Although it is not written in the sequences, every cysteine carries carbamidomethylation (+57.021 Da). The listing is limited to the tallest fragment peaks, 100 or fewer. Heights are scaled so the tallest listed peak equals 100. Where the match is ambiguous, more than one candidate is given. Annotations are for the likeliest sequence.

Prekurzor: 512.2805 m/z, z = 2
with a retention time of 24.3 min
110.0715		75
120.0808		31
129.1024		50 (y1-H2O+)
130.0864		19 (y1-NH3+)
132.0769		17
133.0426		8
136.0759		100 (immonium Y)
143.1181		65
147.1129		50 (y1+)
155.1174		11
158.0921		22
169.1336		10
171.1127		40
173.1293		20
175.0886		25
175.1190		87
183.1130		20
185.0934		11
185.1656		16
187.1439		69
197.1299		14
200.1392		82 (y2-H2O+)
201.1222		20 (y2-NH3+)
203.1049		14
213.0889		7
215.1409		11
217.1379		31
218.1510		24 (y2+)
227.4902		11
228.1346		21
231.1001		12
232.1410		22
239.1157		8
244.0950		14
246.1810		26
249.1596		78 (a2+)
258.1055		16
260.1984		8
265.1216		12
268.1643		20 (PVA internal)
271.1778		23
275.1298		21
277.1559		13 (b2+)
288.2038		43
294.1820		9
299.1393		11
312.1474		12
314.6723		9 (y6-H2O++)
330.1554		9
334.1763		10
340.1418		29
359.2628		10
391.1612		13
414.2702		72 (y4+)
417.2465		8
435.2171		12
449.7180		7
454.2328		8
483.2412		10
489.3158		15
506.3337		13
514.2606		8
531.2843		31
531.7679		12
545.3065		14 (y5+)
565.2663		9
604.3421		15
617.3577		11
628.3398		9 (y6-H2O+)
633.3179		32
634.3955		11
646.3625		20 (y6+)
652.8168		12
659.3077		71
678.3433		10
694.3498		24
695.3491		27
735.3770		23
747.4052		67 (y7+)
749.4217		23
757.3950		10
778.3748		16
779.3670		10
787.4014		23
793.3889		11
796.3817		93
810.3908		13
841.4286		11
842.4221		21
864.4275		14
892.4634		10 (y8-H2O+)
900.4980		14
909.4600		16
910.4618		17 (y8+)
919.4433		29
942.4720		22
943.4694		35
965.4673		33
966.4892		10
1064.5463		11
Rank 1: LYTTMPVAK
Probability correct: 99%
Calculated monoisotopic mass: 1022.5471 Da; Explained intensity: 28%; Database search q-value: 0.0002; Neutral mass: 1022.546 Da; Stretches of unproven order: P6-V7

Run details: Sampled organism(s): Bos taurus. The sample: strain: Holstein; material: rumen epithelium. Proteins were digested with trypsin. Instrument used: Q Exactive HF. Fragmentation used: HCD.